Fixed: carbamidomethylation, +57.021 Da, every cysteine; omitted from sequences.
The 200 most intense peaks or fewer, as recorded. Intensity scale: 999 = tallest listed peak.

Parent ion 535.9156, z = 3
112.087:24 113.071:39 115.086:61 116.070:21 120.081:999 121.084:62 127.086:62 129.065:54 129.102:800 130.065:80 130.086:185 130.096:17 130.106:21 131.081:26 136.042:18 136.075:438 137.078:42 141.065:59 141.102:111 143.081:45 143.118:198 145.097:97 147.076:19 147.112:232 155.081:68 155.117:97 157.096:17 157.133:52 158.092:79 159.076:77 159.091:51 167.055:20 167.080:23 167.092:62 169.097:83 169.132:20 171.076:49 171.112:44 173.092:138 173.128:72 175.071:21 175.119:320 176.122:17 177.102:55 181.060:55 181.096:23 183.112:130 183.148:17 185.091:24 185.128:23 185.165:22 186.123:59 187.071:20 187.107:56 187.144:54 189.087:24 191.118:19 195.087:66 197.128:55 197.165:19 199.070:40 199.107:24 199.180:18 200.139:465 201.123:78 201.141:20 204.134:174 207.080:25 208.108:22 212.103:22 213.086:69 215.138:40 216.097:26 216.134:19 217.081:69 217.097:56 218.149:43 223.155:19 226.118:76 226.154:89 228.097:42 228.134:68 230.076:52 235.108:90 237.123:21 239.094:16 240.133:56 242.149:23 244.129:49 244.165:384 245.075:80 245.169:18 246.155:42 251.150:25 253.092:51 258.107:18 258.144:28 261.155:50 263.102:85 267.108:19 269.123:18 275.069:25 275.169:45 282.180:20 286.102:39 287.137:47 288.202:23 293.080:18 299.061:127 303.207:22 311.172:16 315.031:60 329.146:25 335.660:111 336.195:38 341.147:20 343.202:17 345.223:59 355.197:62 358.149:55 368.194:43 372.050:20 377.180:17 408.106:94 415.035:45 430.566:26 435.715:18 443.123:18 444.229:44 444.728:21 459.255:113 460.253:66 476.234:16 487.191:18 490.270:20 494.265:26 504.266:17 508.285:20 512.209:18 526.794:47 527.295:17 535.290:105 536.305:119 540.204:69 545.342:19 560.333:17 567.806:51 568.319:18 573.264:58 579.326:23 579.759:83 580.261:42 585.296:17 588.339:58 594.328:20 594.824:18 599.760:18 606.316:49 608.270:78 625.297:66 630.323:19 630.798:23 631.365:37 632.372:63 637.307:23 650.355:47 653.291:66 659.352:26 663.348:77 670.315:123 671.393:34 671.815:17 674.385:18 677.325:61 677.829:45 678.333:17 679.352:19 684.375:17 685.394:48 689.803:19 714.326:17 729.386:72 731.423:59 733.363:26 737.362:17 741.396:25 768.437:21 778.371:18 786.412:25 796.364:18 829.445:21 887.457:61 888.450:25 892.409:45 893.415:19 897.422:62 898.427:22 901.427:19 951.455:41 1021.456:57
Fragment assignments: 147.112 (y(1) +K); 244.165 (y(2) +P); 459.255 (y(4) +SQ); 663.348 (y(6) +GF); 778.371 (y(7) +D); 892.409 (y(8) +N); 1021.456 (y(9) +E); 579.759 (y(10)^2+ +H); 608.270 (y(11)^2+ +G); 689.803 (y(12)^2+ +Y); 228.134 (b(2) +NL); 129.102 (y(1)-H2O); 130.086 (y(1)-NH3); 226.154 (y(2)-H2O); 355.197 (y(3)-NH3); 599.760 (y(11)-NH3^2+); 200.139 (a(2)); 358.149 (internal YGH); 487.191 (internal YGHE); 120.081 (immonium F); 136.075 (immonium Y); 121.084 (immonium F isotope); 137.078 (immonium Y isotope); 201.141 (a(2) isotope); 245.169 (y(2) isotope); 580.261 (y(10)^2+ isotope); 893.415 (y(8) isotope)
What it could be:
1) NLYGHENDGFSQPK (secure)
Modified residues: none
Calculated monoisotopic mass: 1604.7219 Da
Cleavages seen: 10 of 13
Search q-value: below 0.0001
Source protein: Uncharacterized protein (PHATRDRAFT_45364, B7FXF0)
Precursor neutral mass: 1604.725 Da
Stretches of unproven order: N1-L2, G9-F10, S11-Q12

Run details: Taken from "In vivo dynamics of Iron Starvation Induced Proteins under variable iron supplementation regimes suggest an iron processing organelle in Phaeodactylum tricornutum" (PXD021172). The material is from Phaeodactylum tricornutum. Sample details: material: cells. The digestion used trypsin. What were the spectra measured on? Q Exactive Plus.